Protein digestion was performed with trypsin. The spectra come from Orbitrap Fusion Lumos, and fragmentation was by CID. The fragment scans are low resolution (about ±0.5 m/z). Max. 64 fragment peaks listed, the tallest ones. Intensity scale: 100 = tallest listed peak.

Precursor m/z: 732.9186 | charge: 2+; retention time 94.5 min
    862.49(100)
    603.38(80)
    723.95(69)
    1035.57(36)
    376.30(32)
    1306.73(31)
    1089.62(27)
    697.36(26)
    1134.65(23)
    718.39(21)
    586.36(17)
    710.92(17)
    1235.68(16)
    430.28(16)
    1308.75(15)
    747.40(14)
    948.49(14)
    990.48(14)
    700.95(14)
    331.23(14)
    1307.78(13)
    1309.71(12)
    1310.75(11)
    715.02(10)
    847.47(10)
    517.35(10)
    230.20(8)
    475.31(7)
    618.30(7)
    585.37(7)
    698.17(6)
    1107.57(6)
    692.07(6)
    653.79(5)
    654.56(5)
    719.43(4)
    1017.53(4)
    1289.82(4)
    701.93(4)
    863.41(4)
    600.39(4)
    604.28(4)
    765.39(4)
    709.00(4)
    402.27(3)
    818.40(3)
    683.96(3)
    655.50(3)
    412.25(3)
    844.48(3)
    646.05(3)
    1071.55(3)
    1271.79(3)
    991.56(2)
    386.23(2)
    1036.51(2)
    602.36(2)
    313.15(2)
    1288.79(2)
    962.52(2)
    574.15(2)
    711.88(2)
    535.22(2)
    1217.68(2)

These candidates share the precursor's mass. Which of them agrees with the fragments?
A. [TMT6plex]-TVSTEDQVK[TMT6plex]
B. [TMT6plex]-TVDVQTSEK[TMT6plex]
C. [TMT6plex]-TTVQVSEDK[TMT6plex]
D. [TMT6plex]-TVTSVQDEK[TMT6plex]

The answer is A, [TMT6plex]-TVSTEDQVK[TMT6plex]. Matched fragment ions of the b and y series: 16 for A, 6 for B, 5 for C and 8 for D.

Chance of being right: 99%
Peak identities:
376.30	y(1)
475.31	y(2)
603.38	y(3)
718.39	y(4)
847.47	y(5)
948.49	y(6)
1035.57	y(7)
1134.65	y(8)
331.23	b(1)
430.28	b(2)
517.35	b(3)
618.30	b(4)
747.40	b(5)
862.49	b(6)
990.48	b(7)
1089.62	b(8)
585.37	y(3)-H2O
586.36	y(3)-NH3
1017.53	y(7)-H2O
412.25	b(2)-H2O
600.39	b(4)-H2O
844.48	b(6)-H2O
1071.55	b(8)-H2O
402.27	a(2)
962.52	a(7)
723.95	parent-H2O²⁺
604.28	y(3) isotope
863.41	b(6) isotope
991.56	b(7) isotope
1036.51	y(7) isotope